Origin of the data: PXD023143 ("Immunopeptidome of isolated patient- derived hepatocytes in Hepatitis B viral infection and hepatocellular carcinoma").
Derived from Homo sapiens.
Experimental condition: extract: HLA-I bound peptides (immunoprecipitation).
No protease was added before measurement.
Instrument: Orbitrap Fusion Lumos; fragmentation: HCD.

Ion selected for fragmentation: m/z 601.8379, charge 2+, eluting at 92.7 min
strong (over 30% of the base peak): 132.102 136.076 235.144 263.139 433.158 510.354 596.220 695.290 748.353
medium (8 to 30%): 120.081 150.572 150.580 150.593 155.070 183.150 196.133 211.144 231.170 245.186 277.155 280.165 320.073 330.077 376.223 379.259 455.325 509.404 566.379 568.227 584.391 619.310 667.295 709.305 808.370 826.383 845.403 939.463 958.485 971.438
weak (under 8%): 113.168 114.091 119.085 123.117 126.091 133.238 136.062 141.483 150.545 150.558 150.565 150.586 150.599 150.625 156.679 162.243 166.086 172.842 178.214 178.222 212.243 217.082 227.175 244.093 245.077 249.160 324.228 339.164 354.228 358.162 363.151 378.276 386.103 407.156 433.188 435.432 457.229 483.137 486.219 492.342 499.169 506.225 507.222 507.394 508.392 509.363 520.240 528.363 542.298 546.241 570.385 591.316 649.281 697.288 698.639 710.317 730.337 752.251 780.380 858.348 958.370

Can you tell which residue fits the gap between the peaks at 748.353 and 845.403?
The interval measures 97.050 and matches proline (P), residue mass 97.053.

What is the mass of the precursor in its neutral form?
Computed: 1201.661 Da. Method: (m/z − 1.00728) × 2.

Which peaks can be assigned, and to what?
114.091 y1-H2O, 132.102 y1, 136.076 immonium Y, 227.175 y2-H2O, 235.144 a2, 245.186 y2, 263.139 b2, 324.228 internal PLI, 358.162 internal DLE, 407.156 internal YQD, 455.325 y4, 486.219 internal QDLE, 506.225 b4, 520.240 internal YQDL, 591.316 a5, 619.310 b5, 730.337 b6-H2O, 748.353 b6, 845.403 b7, 958.485 b8

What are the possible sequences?
VYQDLEPLIL [99%]

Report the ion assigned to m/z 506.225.
The ion b4 accounts for m/z 506.225: the first 4 residues (VYQD), charge 1+.

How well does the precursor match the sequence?
Calculation gives m/z 601.8370, hence an error of +1.5 ppm.